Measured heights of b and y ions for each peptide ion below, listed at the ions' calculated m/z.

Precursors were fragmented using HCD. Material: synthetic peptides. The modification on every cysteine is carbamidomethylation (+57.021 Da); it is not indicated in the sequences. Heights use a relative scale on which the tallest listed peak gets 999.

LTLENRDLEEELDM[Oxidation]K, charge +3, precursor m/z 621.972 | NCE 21
215.14	270	b2+
294.15	60	y2+
409.18	40	y3+
478.26	40	b8++
522.26	50	y4+
542.79	80	b9++
607.31	80	b10++
651.30	70	y5+
671.83	60	b11++
704.32	110	y11++
768.85	270	y12++
780.34	90	y6+
785.88	40	b13++
825.39	999	y13++
875.91	330	y14++
909.39	50	y7+
955.52	20	b8+
1084.56	20	b9+

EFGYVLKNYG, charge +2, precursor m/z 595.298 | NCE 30
239.10	380	y2+
277.12	240	b2+
334.14	170	b3+
353.15	150	y3+
481.24	669	y4+
594.32	999	y5+
693.39	529	y6+
856.46	150	y7+
913.48	380	y8+
951.49	190	b8+

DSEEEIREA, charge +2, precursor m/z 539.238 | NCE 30
203.07	420	b2+
219.10	30	y2+
332.11	140	b3+
375.20	759	y3+
430.19	20	b7++
438.21	30	y7++
461.15	100	b4+
481.72	20	y8++
488.28	689	y4+
590.19	70	b5+
617.33	779	y5+
746.37	999	y6+
859.38	60	b7+
875.41	420	y7+

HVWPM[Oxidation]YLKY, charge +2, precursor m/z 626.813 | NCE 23
182.08	91	y1+
237.13	772	b2+
310.18	272	y2+
415.69	91	b6++
423.21	227	b3+
667.30	91	b5+
830.41	409	y6+
943.45	681	b7+
1016.49	999	y7+
1115.56	182	y8+

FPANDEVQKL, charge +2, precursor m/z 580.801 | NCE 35
132.10	110	y1+
245.13	380	b2+
260.20	729	y2+
316.17	120	b3+
388.26	200	y3+
430.21	60	b4+
487.32	130	y4+
507.27	999	y9++
545.24	210	b5+
616.37	150	y5+
674.28	320	b6+
731.39	150	y6+
773.35	220	b7+
845.44	380	y7+
901.41	160	b8+
916.47	699	y8+
1013.53	250	y9+

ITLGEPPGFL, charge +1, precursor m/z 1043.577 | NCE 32
215.14	20	b2+
279.17	20	y2+
433.24	120	y4+
530.30	999	y5+
912.48	10	b9+

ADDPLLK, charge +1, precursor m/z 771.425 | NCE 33
147.11	80	y1+
187.07	20	b2+
260.20	320	y2+
302.10	180	b3+
373.28	80	y3+
399.15	470	b4+
470.33	999	y4+
512.24	350	b5+
585.36	160	y5+
625.32	170	b6+